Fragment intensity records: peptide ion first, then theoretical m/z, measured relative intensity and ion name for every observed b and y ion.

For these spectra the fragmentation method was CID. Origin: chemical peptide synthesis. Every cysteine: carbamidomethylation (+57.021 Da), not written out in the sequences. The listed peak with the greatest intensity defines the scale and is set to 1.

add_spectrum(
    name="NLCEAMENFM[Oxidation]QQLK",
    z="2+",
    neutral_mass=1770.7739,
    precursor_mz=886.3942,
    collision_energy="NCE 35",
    ms2=[(260.197, 0.04, "y2"), (388.165, 0.21, "b3"), (462.734, 0.01, "y7^2"), (516.314, 0.22, "y4"), (517.208, 0.14, "b4"), (527.255, 0.01, "y8^2"), (588.245, 0.23, "b5"), (592.776, 0.03, "y9^2"), (663.349, 0.42, "y5"), (692.815, 0.02, "y11^2"), (719.285, 0.25, "b6"), (772.831, 0.85, "y12^2"), (810.418, 0.41, "y6"), (829.373, 0.14, "y13^2"), (848.328, 0.35, "b7"), (924.461, 0.93, "y7"), (962.371, 0.12, "b8"), (1053.503, 1.00, "y8"), (1109.439, 0.22, "b9"), (1184.544, 0.82, "y9"), (1255.581, 0.54, "y10"), (1256.474, 0.36, "b10"), (1384.533, 0.42, "b11"), (1512.592, 0.17, "b12"), (1544.654, 0.12, "y12"), (1625.676, 0.27, "b13")]
)

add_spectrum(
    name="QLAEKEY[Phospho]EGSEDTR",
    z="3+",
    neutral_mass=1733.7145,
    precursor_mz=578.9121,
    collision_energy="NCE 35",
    ms2=[(175.119, 0.02, "y1"), (196.100, 0.01, "y3^2"), (242.150, 0.06, "b2"), (260.622, 0.01, "y4^2"), (276.167, 1.00, "y2"), (285.666, 0.01, "b5^2"), (304.138, 0.07, "y5^2"), (313.187, 0.03, "b3"), (332.648, 0.09, "y6^2"), (391.194, 0.21, "y3"), (397.170, 0.03, "y7^2"), (442.230, 0.02, "b4"), (471.702, 0.03, "b7^2"), (518.685, 0.09, "y8^2"), (520.236, 0.33, "y4"), (536.223, 0.11, "b8^2"), (564.734, 0.03, "b9^2"), (570.325, 0.51, "b5"), (583.206, 0.01, "y9^2"), (607.268, 0.19, "y5"), (608.250, 0.05, "b10^2"), (647.253, 0.17, "y10^2"), (664.290, 0.52, "y6"), (672.771, 0.05, "b11^2"), (699.367, 0.03, "b6"), (711.775, 0.18, "y11^2"), (730.285, 0.29, "b12^2"), (747.293, 0.52, "y12^2"), (780.809, 0.03, "b13^2"), (793.332, 0.11, "y7"), (803.835, 0.03, "y13^2"), (942.397, 0.01, "b7"), (1036.362, 0.03, "y8")]
)

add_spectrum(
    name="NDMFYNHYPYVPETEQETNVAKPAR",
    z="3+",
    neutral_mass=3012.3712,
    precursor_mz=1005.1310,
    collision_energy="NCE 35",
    ms2=[(343.209, 0.17, "y3"), (361.118, 0.07, "b3"), (378.230, 0.02, "y7^2"), (428.754, 0.02, "y8^2"), (461.679, 0.03, "b7^2"), (471.304, 0.13, "y4"), (493.275, 0.01, "y9^2"), (508.186, 0.05, "b4"), (542.341, 0.22, "y5"), (543.211, 0.06, "b8^2"), (557.304, 0.03, "y10^2"), (591.737, 0.03, "b9^2"), (621.826, 0.02, "y11^2"), (641.409, 0.11, "y6"), (671.249, 0.04, "b5"), (672.349, 0.14, "y12^2"), (673.269, 0.06, "b10^2"), (736.871, 0.02, "y13^2"), (755.452, 0.09, "y7"), (771.330, 0.02, "b12^2"), (785.292, 1.00, "b6"), (834.931, 0.16, "y15^2"), (835.851, 0.07, "b13^2"), (856.500, 0.23, "y8"), (886.375, 0.03, "b14^2"), (916.463, 0.04, "y16^2"), (922.351, 0.15, "b7"), (950.896, 0.03, "b15^2"), (964.989, 0.87, "y17^2"), (985.543, 0.17, "y9"), (1046.521, 0.34, "y18^2"), (1079.447, 0.01, "b17^2"), (1085.415, 0.38, "b8"), (1113.601, 0.13, "y10"), (1115.050, 0.16, "y19^2"), (1129.970, 0.01, "b18^2"), (1172.072, 0.20, "y20^2"), (1186.992, 0.03, "b19^2"), (1236.526, 0.13, "b20^2"), (1242.644, 0.08, "y11"), (1253.604, 0.06, "y21^2"), (1272.045, 0.01, "b21^2"), (1327.138, 0.07, "y22^2"), (1336.092, 0.04, "b22^2"), (1343.691, 0.06, "y12"), (1345.531, 0.11, "b10"), (1420.137, 0.01, "b24^2"), (1444.599, 0.55, "b11"), (1569.787, 0.23, "y14"), (1668.855, 0.02, "y15"), (1670.694, 0.18, "b13"), (1771.742, 0.01, "b14"), (1900.785, 0.02, "b15"), (1928.971, 0.01, "y17")]
)

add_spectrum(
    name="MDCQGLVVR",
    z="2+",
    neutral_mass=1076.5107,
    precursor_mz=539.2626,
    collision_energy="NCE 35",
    ms2=[(175.119, 0.20, "y1"), (247.075, 0.17, "b2"), (272.184, 0.01, "y5^2"), (274.187, 0.47, "y2"), (373.256, 0.73, "y3"), (407.105, 0.42, "b3"), (416.229, 1.00, "y7^2"), (473.742, 0.21, "y8^2"), (486.340, 0.16, "y4"), (543.361, 0.48, "y5"), (592.185, 0.06, "b5"), (671.420, 0.44, "y6"), (705.269, 0.28, "b6"), (804.338, 0.26, "b7"), (831.451, 0.54, "y7"), (903.406, 0.30, "b8"), (946.477, 0.32, "y8")]
)

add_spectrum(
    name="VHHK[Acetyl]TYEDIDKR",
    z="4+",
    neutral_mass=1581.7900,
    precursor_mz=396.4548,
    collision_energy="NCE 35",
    ms2=[(152.111, 0.04, "y2^2"), (175.119, 0.07, "y1"), (187.600, 0.05, "b3^2"), (209.624, 0.13, "y3^2"), (237.135, 0.05, "b2"), (259.136, 0.02, "y6^3"), (266.166, 1.00, "y4^2"), (270.142, 0.05, "b6^3"), (272.653, 0.04, "b4^2"), (303.214, 0.25, "y2"), (313.156, 0.02, "b7^3"), (323.680, 0.08, "y5^2"), (347.173, 0.04, "y8^3"), (351.498, 0.08, "b8^3"), (374.194, 0.21, "b3"), (388.201, 0.11, "y6^2"), (389.193, 0.01, "b9^3"), (403.875, 0.02, "y9^3"), (404.709, 0.05, "b6^2"), (418.241, 0.40, "y3"), (427.535, 0.02, "b10^3"), (449.561, 0.10, "y10^3"), (469.733, 0.18, "y7^2"), (495.248, 0.32, "y11^3"), (520.256, 0.17, "y8^2"), (526.743, 0.97, "b8^2"), (531.325, 0.04, "y4"), (544.299, 0.19, "b4"), (583.285, 0.08, "b9^2"), (605.309, 0.05, "y9^2"), (640.799, 0.06, "b10^2"), (645.347, 0.03, "b5"), (646.352, 0.03, "y5"), (1052.480, 0.01, "b8")]
)

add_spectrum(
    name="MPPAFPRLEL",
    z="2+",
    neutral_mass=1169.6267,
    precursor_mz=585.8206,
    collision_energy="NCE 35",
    ms2=[(229.101, 0.09, "b2"), (326.153, 0.04, "b3"), (374.229, 0.02, "y3"), (397.190, 0.46, "b4"), (455.752, 0.02, "b8^2"), (471.774, 0.61, "y8^2"), (520.273, 1.00, "b9^2"), (530.330, 0.01, "y4"), (544.259, 0.11, "b5"), (627.382, 0.19, "y5"), (774.451, 0.12, "y6"), (845.488, 0.05, "y7"), (942.541, 0.72, "y8"), (1039.594, 0.05, "y9")]
)

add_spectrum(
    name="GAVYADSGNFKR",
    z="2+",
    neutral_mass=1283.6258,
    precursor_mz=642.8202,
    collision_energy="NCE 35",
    ms2=[(228.134, 0.16, "b3"), (391.198, 0.15, "b4"), (412.206, 0.04, "y7^2"), (447.725, 0.05, "y8^2"), (450.282, 0.01, "y3"), (462.235, 0.26, "b5"), (529.257, 0.86, "y9^2"), (555.764, 0.02, "b11^2"), (564.325, 0.25, "y4"), (577.262, 0.23, "b6"), (578.791, 0.63, "y10^2"), (614.309, 0.19, "y11^2"), (621.347, 0.59, "y5"), (664.294, 0.08, "b7"), (708.379, 0.71, "y6"), (721.315, 0.06, "b8"), (823.406, 1.00, "y7"), (894.443, 0.92, "y8"), (1057.506, 0.43, "y9"), (1110.521, 0.17, "b11"), (1156.575, 0.02, "y10")]
)